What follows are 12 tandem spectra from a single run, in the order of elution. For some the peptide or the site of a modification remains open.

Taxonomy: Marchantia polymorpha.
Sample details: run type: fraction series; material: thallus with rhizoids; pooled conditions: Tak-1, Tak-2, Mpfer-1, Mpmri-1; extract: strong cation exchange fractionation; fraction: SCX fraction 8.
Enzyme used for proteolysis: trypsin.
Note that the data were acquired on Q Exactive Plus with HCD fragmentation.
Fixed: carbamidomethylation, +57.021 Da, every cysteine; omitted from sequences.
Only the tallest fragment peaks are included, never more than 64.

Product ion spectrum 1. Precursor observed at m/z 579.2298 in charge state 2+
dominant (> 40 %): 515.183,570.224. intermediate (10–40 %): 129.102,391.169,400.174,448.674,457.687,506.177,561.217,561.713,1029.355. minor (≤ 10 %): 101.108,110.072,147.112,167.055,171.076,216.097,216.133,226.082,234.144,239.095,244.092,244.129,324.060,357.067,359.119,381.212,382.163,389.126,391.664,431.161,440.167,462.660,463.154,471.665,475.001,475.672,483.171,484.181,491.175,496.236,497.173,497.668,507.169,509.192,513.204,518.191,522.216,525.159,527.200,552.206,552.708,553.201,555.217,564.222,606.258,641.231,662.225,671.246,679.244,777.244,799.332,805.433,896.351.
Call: unidentified
Measured neutral mass: 1156.445 Da

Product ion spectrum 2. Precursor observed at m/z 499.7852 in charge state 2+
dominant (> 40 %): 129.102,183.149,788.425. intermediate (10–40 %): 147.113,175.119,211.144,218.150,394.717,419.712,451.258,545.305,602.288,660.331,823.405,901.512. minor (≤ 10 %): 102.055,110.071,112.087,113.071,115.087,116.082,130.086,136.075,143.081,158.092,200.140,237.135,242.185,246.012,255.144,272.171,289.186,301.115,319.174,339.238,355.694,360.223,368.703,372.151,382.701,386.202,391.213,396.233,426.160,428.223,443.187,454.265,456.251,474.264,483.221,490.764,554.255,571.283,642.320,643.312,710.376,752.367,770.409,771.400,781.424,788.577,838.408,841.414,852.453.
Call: PIKDANAAAK
P(correct): 99%
Mods: none | Calculated mass: 997.5556 Da | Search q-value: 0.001 | From protein: ribose-5-phosphate isomerase (AXG93_855s1030, A0A176VWL8) | Measured neutral mass: 997.556 Da | Order taken from the database: none
Fragment ions: 147.113 -> y_1, 218.150 -> y_2, 289.186 -> y_3, 360.223 -> y_4, 474.264 -> y_5, 545.305 -> y_6, 660.331 -> y_7, 788.425 -> y_8, 394.717 -> y_8^2+, 901.512 -> y_9, 451.258 -> y_9^2+, 211.144 -> b_2, 339.238 -> b_3, 454.265 -> b_4, 710.376 -> b_7, 355.694 -> b_7^2+, 781.424 -> b_8, 391.213 -> b_8^2+, 852.453 -> b_9, 129.102 -> y_1-H2O, 130.086 -> y_1-NH3, 200.140 -> y_2-H2O, 642.320 -> y_7-H2O, 770.409 -> y_8-H2O, 771.400 -> y_8-NH3, 386.202 -> y_8-NH3^2+, 382.701 -> b_8-NH3^2+, 183.149 -> a_2, 115.087 -> internal-AA-CO, 143.081 -> internal-AA, 242.185 -> internal-IK, 301.115 -> internal-DAN, 372.151 -> internal-DANA

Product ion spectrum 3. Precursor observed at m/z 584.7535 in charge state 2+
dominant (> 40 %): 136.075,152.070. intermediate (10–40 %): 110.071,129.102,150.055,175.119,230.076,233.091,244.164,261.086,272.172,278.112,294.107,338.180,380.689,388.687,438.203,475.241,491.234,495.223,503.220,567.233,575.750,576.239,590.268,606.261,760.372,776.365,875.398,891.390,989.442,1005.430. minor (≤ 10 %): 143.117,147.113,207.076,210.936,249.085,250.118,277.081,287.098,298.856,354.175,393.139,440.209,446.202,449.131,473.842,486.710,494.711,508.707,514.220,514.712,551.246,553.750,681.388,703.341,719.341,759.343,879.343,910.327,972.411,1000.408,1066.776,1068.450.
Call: YNDGLDH(+15.99)YR
P(correct): 70%
Measured neutral mass: 1167.492 Da
Fragment ions: 175.119 -> y_1, 338.180 -> y_2, 491.234 -> y_3, 606.261 -> y_4, 719.341 -> y_5, 776.365 -> y_6, 388.687 -> y_6^2+, 891.390 -> y_7, 446.202 -> y_7^2+, 1005.430 -> y_8, 503.220 -> y_8^2+, 278.112 -> b_2, 393.139 -> b_3, 759.343 -> y_6-NH3, 494.711 -> y_8-NH3^2+, 261.086 -> b_2-NH3, 250.118 -> a_2, 575.750 -> precursor-H2O^2+, 576.239 -> precursor-NH3^2+, 230.076 -> internal-ND, 287.098 -> internal-NDG, 110.071 -> imm. H, 136.075 -> imm. Y

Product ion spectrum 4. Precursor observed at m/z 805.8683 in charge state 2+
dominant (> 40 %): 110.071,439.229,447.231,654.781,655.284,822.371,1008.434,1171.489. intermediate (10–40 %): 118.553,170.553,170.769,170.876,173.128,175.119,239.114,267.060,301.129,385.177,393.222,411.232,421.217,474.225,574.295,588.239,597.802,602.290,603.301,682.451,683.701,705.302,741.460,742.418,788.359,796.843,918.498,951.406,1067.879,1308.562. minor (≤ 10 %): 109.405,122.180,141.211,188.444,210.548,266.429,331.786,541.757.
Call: SLTHYGEPYDGNTR at M+1
P(correct): 99%
Mods: none | Calculated mass: 1608.7168 Da | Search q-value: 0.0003 | From protein: Glycosyl transferase family 3 domain-containing protein (AXG93_4773s1320, A0A176WJE7) | Measured neutral mass: 1609.722 Da (M+1 peak) | Order taken from the database: S1-L2, P8-D10, G11-T13
Fragment ions: 175.119 -> y_1, 447.231 -> y_4, 822.371 -> y_7, 951.406 -> y_8, 1008.434 -> y_9, 1171.489 -> y_10, 1308.562 -> y_11, 654.781 -> y_11^2+, 705.302 -> y_12^2+, 439.229 -> b_4, 602.290 -> b_5, 788.359 -> b_7, 421.217 -> b_4-H2O, 173.128 -> a_2, 411.232 -> a_4, 574.295 -> a_5, 796.843 -> precursor-NH3^2+, 239.114 -> internal-TH, 301.129 -> internal-HY, 110.071 -> imm. H, 655.284 -> y_11^2+ M+1

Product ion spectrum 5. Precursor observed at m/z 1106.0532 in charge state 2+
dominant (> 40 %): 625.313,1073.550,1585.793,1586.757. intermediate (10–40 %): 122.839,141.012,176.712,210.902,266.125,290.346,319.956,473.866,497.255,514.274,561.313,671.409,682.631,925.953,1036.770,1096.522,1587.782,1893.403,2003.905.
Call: VM(+15.99)IHQPSGGASGQASDIAIQAR at M+1
P(correct): 60%
Measured neutral mass: 2210.092 Da (M+1 peak)
Fragment ions: 1585.793 -> y_17, 925.953 -> y_19^2+, 497.255 -> b_4, 625.313 -> b_5, 561.313 -> b_5-CH4SO, 1073.550 -> precursor-CH4SO^2+

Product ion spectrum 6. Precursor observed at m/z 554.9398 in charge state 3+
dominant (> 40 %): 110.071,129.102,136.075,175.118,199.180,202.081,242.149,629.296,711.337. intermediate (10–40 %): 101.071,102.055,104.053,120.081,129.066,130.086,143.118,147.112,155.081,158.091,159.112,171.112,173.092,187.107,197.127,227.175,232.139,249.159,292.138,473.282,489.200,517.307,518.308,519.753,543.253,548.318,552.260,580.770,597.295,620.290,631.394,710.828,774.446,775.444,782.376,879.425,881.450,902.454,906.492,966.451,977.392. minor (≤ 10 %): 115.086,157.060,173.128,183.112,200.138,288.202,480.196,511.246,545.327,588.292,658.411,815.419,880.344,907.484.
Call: GALYPGHSSEDIM(+15.99)LR at M+1
P(correct): 99%
Mods: oxidation on M13 | Calculated mass: 1660.7879 Da | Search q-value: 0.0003 | Measured neutral mass: 1661.798 Da (M+1 peak) | Order taken from the database: G1-A2, S9-D11, I12-M13
Fragment ions: 175.118 -> y_1, 288.202 -> y_2, 548.318 -> y_4, 879.425 -> y_7, 966.451 -> y_8, 552.260 -> y_9^2+, 580.770 -> y_10^2+, 629.296 -> y_11^2+, 710.828 -> y_12^2+, 129.066 -> b_2, 242.149 -> b_3, 158.091 -> y_1-NH3, 815.419 -> y_7-CH4SO, 902.454 -> y_8-CH4SO, 543.253 -> y_9-H2O^2+, 597.295 -> y_11-CH4SO^2+, 620.290 -> y_11-H2O^2+, 101.071 -> a_2, 155.081 -> internal-PG, 292.138 -> internal-PGH, 102.055 -> imm. E, 104.053 -> imm. M, 110.071 -> imm. H, 136.075 -> imm. Y

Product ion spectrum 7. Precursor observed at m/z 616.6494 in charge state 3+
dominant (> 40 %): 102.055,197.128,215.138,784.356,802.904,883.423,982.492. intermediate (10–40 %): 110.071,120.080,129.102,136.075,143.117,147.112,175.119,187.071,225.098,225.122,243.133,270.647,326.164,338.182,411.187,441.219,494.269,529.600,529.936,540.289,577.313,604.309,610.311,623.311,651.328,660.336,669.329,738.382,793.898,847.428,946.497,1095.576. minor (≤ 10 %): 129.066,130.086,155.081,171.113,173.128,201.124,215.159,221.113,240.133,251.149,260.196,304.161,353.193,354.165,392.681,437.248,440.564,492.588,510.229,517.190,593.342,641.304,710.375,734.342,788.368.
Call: ELEGVSHIVVDEVHER at M+1
P(correct): 99%
Mods: none | Calculated mass: 1845.9221 Da | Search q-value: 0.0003 | Measured neutral mass: 1846.926 Da (M+1 peak) | Order taken from the database: E1-L2, G4-V5, S6-H7
Fragment ions: 175.119 -> y_1, 304.161 -> y_2, 441.219 -> y_3, 221.113 -> y_3^2+, 540.289 -> y_4, 270.647 -> y_4^2+, 669.329 -> y_5, 784.356 -> y_6, 392.681 -> y_6^2+, 883.423 -> y_7, 982.492 -> y_8, 1095.576 -> y_9, 660.336 -> y_11^2+, 738.382 -> y_13^2+, 492.588 -> y_13^3+, 802.904 -> y_14^2+, 243.133 -> b_2, 326.164 -> y_5-H2O^2+, 793.898 -> y_14-H2O^2+, 225.122 -> b_2-H2O, 354.165 -> b_3-H2O, 411.187 -> b_4-H2O, 734.342 -> b_7-H2O, 847.428 -> b_8-H2O, 946.497 -> b_9-H2O, 102.055 -> a_1, 215.138 -> a_2, 610.311 -> precursor-H2O^3+, 187.071 -> internal-EG, 225.098 -> internal-SH, 251.149 -> internal-HI, 338.182 -> internal-SHI, 437.248 -> internal-VSHI, 110.071 -> imm. H

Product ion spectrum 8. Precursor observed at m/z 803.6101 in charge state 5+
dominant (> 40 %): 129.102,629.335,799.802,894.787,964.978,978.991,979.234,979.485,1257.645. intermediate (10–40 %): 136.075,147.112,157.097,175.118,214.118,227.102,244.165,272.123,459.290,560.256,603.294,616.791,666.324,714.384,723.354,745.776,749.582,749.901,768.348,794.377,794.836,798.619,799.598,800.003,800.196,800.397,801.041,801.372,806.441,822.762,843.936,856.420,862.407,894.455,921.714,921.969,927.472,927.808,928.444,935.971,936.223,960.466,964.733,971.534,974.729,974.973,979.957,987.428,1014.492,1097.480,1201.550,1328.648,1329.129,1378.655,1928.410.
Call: VGDGPESPHKDIVNTTETGHTEVLAAVPSELKEDSKPK at M+2
P(correct): 85%
Next best: VGDGPESPHKDIVN(+0.98)TTETGHTEVLAAVPSELKEDSKPK at M+1 (5%)
Either deamidation, or the instrument picked a heavier isotope.
Mods: none | Calculated mass: 4011.0073 Da | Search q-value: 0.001 | From protein: BAT2 N-terminal domain-containing protein (AXG93_1487s1160, A0A176WN51) | Measured neutral mass: 4013.014 Da (M+2 peak) | Order taken from the database: V1-G2, G4-D11, T16-V23, P28-D34, S35-K36
Fragment ions (best match): 147.112 -> y_1, 244.165 -> y_2, 459.290 -> y_4, 1257.645 -> y_11, 629.335 -> y_11^2+, 714.384 -> y_13^2+, 749.901 -> y_14^2+, 806.441 -> y_15^2+, 822.762 -> y_23^3+, 894.455 -> y_25^3+, 927.472 -> y_26^3+, 157.097 -> b_2, 272.123 -> b_3, 560.256 -> b_11^2+, 616.791 -> b_12^2+, 666.324 -> b_13^2+, 723.354 -> b_14^2+, 801.041 -> b_23^3+, 862.407 -> b_25^3+, 1328.648 -> b_26^2+, 129.102 -> a_2, 799.598 -> precursor-H2O^5+, 799.802 -> precursor-NH3^5+, 800.003 -> precursor-NH3^5+ M+1, 800.196 -> precursor-NH3^5+ M+2, 800.397 -> precursor-NH3^5+ M+3, 801.372 -> b_23^3+ M+1, 894.787 -> y_25^3+ M+1, 927.808 -> y_26^3+ M+1

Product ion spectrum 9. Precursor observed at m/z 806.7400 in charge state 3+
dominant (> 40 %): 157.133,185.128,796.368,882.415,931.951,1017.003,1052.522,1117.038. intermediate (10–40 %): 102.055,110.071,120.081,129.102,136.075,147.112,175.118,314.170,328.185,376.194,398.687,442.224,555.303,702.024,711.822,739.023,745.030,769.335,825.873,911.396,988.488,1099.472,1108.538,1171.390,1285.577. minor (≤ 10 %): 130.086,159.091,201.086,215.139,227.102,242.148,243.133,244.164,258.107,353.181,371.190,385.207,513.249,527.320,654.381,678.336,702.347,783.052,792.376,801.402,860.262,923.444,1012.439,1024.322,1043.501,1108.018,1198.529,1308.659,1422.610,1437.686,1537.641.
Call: ALEAGLVLLDHSVSTDGPEHGGSR at M+1
P(correct): 99%
Mods: none | Calculated mass: 2416.1983 Da | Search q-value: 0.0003 | From protein: beta-aspartyl-peptidase (AXG93_1474s1070, A0A176WBQ3) | Measured neutral mass: 2417.198 Da (M+1 peak) | Order taken from the database: A1-L2, G17-E19, G21-S23
Fragment ions: 175.118 -> y_1, 376.194 -> y_4, 513.249 -> y_5, 796.368 -> y_8, 398.687 -> y_8^2+, 911.396 -> y_9, 1012.439 -> y_10, 1099.472 -> y_11, 1198.529 -> y_12, 1285.577 -> y_13, 1422.610 -> y_14, 711.822 -> y_14^2+, 1537.641 -> y_15, 769.335 -> y_15^2+, 825.873 -> y_16^2+, 882.415 -> y_17^2+, 931.951 -> y_18^2+, 988.488 -> y_19^2+, 1017.003 -> y_20^2+, 1052.522 -> y_21^2+, 1117.038 -> y_22^2+, 745.030 -> y_22^3+, 185.128 -> b_2, 314.170 -> b_3, 385.207 -> b_4, 442.224 -> b_5, 555.303 -> b_6, 654.381 -> b_7, 923.444 -> y_18-NH3^2+, 1043.501 -> y_21-H2O^2+, 1108.538 -> y_22-NH3^2+, 157.133 -> a_2, 527.320 -> a_6, 201.086 -> internal-EA, 215.139 -> internal-LE-CO, 227.102 -> internal-PE, 242.148 -> internal-AGL, 243.133 -> internal-LE, 258.107 -> internal-EAG, 371.190 -> internal-LEAG, 102.055 -> imm. E, 110.071 -> imm. H

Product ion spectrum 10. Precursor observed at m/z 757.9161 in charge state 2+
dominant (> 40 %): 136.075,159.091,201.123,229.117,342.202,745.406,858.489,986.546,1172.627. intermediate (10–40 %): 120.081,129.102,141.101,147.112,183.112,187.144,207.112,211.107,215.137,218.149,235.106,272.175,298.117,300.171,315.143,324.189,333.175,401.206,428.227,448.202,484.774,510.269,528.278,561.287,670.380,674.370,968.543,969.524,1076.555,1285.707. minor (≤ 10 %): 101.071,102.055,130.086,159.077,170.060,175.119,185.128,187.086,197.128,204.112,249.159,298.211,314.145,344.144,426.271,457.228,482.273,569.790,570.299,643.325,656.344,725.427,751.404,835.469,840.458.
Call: EVLWQIALIDDAK at M+1
P(correct): 99%
Mods: none | Calculated mass: 1512.8188 Da | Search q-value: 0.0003 | Measured neutral mass: 1513.818 Da (M+1 peak) | Order taken from the database: E1-V2
Fragment ions: 147.112 -> y_1, 218.149 -> y_2, 333.175 -> y_3, 448.202 -> y_4, 561.287 -> y_5, 674.370 -> y_6, 745.406 -> y_7, 858.489 -> y_8, 986.546 -> y_9, 1172.627 -> y_10, 1285.707 -> y_11, 229.117 -> b_2, 342.202 -> b_3, 528.278 -> b_4, 656.344 -> b_5, 840.458 -> b_7, 129.102 -> y_1-H2O, 130.086 -> y_1-NH3, 968.543 -> y_9-H2O, 969.524 -> y_9-NH3, 484.774 -> y_9-H2O^2+, 211.107 -> b_2-H2O, 324.189 -> b_3-H2O, 510.269 -> b_4-H2O, 751.404 -> b_6-H2O, 102.055 -> a_1, 201.123 -> a_2, 185.128 -> internal-IA, 272.175 -> internal-LW-CO, 298.211 -> internal-IAL, 300.171 -> internal-LW, 315.143 -> internal-WQ, 344.144 -> internal-IDD, 426.271 -> internal-QIAL, 428.227 -> internal-LWQ, 457.228 -> internal-LIDD, 101.071 -> imm. Q, 159.091 -> imm. W

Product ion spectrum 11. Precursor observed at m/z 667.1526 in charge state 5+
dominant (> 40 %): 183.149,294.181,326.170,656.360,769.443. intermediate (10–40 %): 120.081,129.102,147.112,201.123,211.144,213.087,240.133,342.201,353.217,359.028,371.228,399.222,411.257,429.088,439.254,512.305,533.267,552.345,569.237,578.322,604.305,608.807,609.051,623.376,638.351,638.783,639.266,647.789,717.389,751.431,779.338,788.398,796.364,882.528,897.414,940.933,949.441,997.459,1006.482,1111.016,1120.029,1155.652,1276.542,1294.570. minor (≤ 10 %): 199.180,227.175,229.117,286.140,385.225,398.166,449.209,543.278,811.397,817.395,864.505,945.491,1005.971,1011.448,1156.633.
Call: EKGVELILPIDILAADKFAPDANTQVCDFK at M+1
P(correct): 90%
Mods: only the fixed ones | Calculated mass: 3329.7217 Da | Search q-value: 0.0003 | From protein: Phosphoglycerate kinase (AXG93_1543s1030, A0A176VXE6) | Measured neutral mass: 3330.727 Da (M+1 peak) | Order taken from the database: E1-E5, P9-I10, D11-L13, A14-A19, P20-A22, Q25-V26, C27-D28
Fragment ions: 147.112 -> y_1, 294.181 -> y_2, 569.237 -> y_4, 796.364 -> y_6, 897.414 -> y_7, 449.209 -> y_7^2+, 1011.448 -> y_8, 1294.570 -> y_11, 647.789 -> y_11^2+, 949.441 -> y_17^2+, 1120.029 -> y_20^2+, 543.278 -> b_5, 656.360 -> b_6, 769.443 -> b_7, 385.225 -> b_7^2+, 882.528 -> b_8, 129.102 -> y_1-H2O, 779.338 -> y_6-NH3, 638.783 -> y_11-H2O^2+, 940.933 -> y_17-NH3^2+, 997.459 -> y_18-NH3^2+, 240.133 -> b_2-H2O, 638.351 -> b_6-H2O, 751.431 -> b_7-H2O, 183.149 -> internal-LP-CO, 199.180 -> internal-LI-CO, 201.123 -> internal-VE-CO, 211.144 -> internal-LP, 213.087 -> internal-PD, 227.175 -> internal-LI, 229.117 -> internal-VE, 286.140 -> internal-GVE, 326.170 -> internal-PID, 342.201 -> internal-VEL, 398.166 -> internal-PDAN, 399.222 -> internal-GVEL, 439.254 -> internal-LPID, 623.376 -> internal-PIDILA, 120.081 -> imm. F

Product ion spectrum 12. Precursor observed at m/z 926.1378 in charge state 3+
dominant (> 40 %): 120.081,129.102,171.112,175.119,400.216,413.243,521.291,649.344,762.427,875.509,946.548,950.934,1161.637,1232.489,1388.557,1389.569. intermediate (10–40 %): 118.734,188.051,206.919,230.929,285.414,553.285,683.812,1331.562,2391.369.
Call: IGEIDDMEEEAVGILSQALIQSSSLK at M+1
P(correct): 90%
Mods: none | Calculated mass: 2774.3896 Da | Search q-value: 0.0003 | Measured neutral mass: 2775.392 Da (M+1 peak) | Order taken from the database: I1-G2, E3-I4, D5-A11, S16-Q17, S22-K26
Fragment ions: 521.291 -> y_5, 649.344 -> y_6, 762.427 -> y_7, 875.509 -> y_8, 946.548 -> y_9, 1161.637 -> y_11, 171.112 -> b_2, 413.243 -> b_4, 1232.489 -> b_11, 1331.562 -> b_12, 1388.557 -> b_13, 129.102 -> y_1-H2O, 400.216 -> internal-LSQA, 1389.569 -> b_13 M+1